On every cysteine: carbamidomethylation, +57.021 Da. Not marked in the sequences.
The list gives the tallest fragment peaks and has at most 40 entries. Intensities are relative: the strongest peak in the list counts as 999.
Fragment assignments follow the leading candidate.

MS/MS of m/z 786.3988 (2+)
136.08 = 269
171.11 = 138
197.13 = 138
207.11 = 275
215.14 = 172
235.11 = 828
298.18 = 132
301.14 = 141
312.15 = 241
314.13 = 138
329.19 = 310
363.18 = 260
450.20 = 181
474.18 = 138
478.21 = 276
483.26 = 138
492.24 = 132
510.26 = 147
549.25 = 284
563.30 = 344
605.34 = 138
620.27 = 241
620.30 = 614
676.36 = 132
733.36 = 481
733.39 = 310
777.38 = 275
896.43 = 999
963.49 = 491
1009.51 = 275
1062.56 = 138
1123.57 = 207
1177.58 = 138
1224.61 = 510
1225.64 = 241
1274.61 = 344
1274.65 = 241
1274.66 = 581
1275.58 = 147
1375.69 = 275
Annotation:
| m/z | ion |
|---|---|
| 363.18 | y3 +SEK |
| 478.21 | y4 +D |
| 549.25 | y5 +A |
| 620.30 | y6 +A |
| 733.36 | y7 +I |
| 896.43 | y8 +Y |
| 1009.51 | y9 +L |
| 1123.57 | y10 +N |
| 1224.61 | y11 +T |
| 235.11 | b2 +AY |
| 676.36 | b6 |
| 207.11 | a2 |
| 777.38 | parent-H2O++ |
| 492.24 | YLTN internal |
| 136.08 | immonium Y |
Interpretation: AYLTNLYIAADSEK (strong, 90%)
PTMs: none
Elemental formula: C71H110N16O24
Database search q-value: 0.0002
Precursor neutral mass: 1570.783 Da
Order not fixed by the main ion series: A1-Y2, S12-K14

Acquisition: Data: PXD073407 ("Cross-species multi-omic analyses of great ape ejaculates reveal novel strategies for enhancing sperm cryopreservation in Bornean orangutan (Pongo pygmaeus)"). Species in the dataset: Pan troglodytes and Pongo pygmaeus. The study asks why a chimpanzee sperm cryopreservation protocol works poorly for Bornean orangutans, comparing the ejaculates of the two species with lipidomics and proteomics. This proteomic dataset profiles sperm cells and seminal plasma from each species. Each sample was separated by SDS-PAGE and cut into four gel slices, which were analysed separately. The sample: material: sperm cells. The proteins underwent trypsin digestion. Spectrometer: Orbitrap Fusion.